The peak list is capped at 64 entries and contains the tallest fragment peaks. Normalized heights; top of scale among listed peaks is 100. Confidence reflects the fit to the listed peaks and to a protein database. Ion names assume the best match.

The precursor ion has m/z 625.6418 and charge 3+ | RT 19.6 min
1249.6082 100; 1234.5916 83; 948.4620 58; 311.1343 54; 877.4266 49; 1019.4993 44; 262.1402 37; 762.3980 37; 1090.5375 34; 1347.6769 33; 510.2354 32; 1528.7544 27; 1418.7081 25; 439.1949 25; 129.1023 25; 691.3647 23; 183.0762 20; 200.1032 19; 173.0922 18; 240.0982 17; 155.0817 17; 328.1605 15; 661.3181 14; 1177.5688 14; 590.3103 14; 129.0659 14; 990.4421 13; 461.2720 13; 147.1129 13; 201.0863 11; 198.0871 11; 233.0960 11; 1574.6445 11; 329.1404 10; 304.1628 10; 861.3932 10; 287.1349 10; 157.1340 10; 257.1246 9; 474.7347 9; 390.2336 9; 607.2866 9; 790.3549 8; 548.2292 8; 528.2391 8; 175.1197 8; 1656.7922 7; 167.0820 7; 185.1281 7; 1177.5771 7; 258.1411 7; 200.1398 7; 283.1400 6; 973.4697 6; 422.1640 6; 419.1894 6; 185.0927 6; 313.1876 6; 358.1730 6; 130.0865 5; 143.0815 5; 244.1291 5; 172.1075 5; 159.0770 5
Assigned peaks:
- 147.1129: y1 +K
- 262.1402: y2 +N(deam)
- 390.2336: y3 +K
- 461.2720: y4 +A
- 590.3103: y5 +E
- 691.3647: y6 +T
- 762.3980: y7 +A
- 877.4266: y8 +D
- 948.4620: y9 +A
- 474.7347: y9^2
- 1019.4993: y10 +A
- 1090.5375: y11 +A
- 1177.5688: y12 +S
- 1234.5916: y13 +G
- 1347.6769: y14 +L
- 1418.7081: y15 +A
- 201.0863: b2 +EA
- 528.2391: b5 +QQA
- 129.1023: y1-18
- 130.0865: y1-17
- 244.1291: y2-18
- 1528.7544: y16-18
- 183.0762: b2-18
- 311.1343: b3-18
- 439.1949: b4-18
- 510.2354: b5-18
- 173.0922: a2
- 143.0815: internal AA
- 157.1340: internal AL-28
- 159.0770: internal SA
- 172.1075: internal AQ-28
- 185.1281: internal AL
- 200.1032: internal AQ
- 200.1398: internal AK
- 257.1246: internal QQ
- 287.1349: internal GSAA
- 313.1876: internal QAL
- 328.1605: internal AQQ
Top candidate: EAQQALGSAAADATEAKN(deam)K [firm]
Molecular formula: C76H127N23O32; Monoisotopic mass: 1873.9017 Da; Mass error: +1.0 ppm; Intensity explained: 71%; Backbone bonds with an ion: 16 of 18; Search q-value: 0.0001; Taxon: Homo sapiens; Measured neutral mass: 1873.904 Da

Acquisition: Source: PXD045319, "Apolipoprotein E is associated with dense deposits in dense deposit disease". Taxon: Homo sapiens. Conditions of this sample: material: laser-microdissected glomeruli (FFPE kidney biopsy). Proteolysis was carried out with trypsin.